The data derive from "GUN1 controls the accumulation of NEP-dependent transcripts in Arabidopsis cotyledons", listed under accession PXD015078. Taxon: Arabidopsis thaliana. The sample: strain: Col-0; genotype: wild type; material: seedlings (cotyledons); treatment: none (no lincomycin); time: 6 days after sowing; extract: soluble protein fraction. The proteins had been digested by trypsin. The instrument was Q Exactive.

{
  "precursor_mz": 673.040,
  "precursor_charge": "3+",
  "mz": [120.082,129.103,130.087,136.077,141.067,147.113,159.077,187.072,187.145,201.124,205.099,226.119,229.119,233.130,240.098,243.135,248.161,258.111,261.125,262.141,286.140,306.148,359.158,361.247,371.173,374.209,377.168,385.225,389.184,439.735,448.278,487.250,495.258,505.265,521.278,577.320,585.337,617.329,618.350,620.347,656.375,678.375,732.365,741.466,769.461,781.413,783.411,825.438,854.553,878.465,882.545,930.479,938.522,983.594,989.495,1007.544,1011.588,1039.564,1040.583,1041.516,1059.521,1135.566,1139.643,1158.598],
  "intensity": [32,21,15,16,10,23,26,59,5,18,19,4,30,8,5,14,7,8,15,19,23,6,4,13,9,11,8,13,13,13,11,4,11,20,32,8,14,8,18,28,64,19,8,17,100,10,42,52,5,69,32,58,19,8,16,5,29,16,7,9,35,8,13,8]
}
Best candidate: RLDSLALLEQPYIKDDK
Reliability: secure, 99%
Calculated monoisotopic mass: 2016.0892 Da | Share of listed intensity explained: 55% | Bond coverage: 13 of 16 | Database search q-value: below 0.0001 | Observed mass: 2016.098 Da
Peak assignments: y1-H2O 129.10, y1-NH3 130.09, imm(Y) 136.08, y1 147.11, int SL 201.12, int QP 226.12, int LD 229.12, int PY-CO 233.13, int EQ-H2O 240.10, int LE 243.14, int EQ 258.11, int PY 261.13, y2 262.14, y3-H2O 359.16, int PYI 374.21, y3 377.17, b3 385.23, int QPY 389.18, y7²⁺ 439.74, y4-H2O 487.25, y8-NH3²⁺ 495.26, y4 505.27, b5 585.34, int PYIKD 617.33, y5 618.35, b6 656.38, a7 741.47, b7 769.46, y6 781.41, a8 854.55, y7 878.47, b8 882.55, a9 983.59, y8-NH3 989.50, b9 1011.59, y9 1135.57, b10 1139.64